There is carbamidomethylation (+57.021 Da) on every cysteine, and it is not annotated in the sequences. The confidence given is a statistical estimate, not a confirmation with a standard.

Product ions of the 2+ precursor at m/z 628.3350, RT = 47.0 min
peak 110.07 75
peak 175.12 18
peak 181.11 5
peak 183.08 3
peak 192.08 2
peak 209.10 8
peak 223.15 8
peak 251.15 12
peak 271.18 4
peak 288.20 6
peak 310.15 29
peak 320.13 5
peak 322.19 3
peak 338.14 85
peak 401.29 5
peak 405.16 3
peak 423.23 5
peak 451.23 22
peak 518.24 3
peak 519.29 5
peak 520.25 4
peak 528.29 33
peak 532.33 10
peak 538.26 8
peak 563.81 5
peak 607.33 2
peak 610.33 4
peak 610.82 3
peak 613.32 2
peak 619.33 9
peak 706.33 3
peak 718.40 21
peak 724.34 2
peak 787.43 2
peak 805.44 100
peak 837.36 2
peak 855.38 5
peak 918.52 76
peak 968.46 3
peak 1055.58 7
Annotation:
175.12: y1
288.20: y2
401.29: y3
532.33: y4
718.40: y5
805.44: y6
918.52: y7
1055.58: y8
528.29: y8²⁺
563.81: y9²⁺
338.14: b3
451.23: b4
538.26: b5
724.34: b6
855.38: b7
968.46: b8
271.18: y2-NH3
787.43: y6-H2O
519.29: y8-H2O²⁺
183.08: b2-H2O
320.13: b3-H2O
520.25: b5-H2O
706.33: b6-H2O
837.36: b7-H2O
310.15: a3
423.23: a4
619.33: prec-H2O²⁺
181.11: int. AH-CO
209.10: int. AH
223.15: int. HL-CO
251.15: int. HL
322.19: int. AHL
405.16: int. SWM
518.24: int. LSWM
110.07: immonium H
Possible sequences:
1) (+42.01)-SAHLSWMIIR (almost certain)
Calculated monoisotopic mass: 1254.6543 Da | Precursor mass error: +0.9 ppm | Backbone bonds with an ion: 9 of 9 | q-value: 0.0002 | Measured neutral mass: 1254.655 Da | Residues the ladder does not order: none

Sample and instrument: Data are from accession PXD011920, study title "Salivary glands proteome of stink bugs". The sample: material: salivary glands (mature females); extract: soluble protein, trypsin digest. The proteins underwent trypsin digestion. Instrument for these spectra: Q Exactive Plus.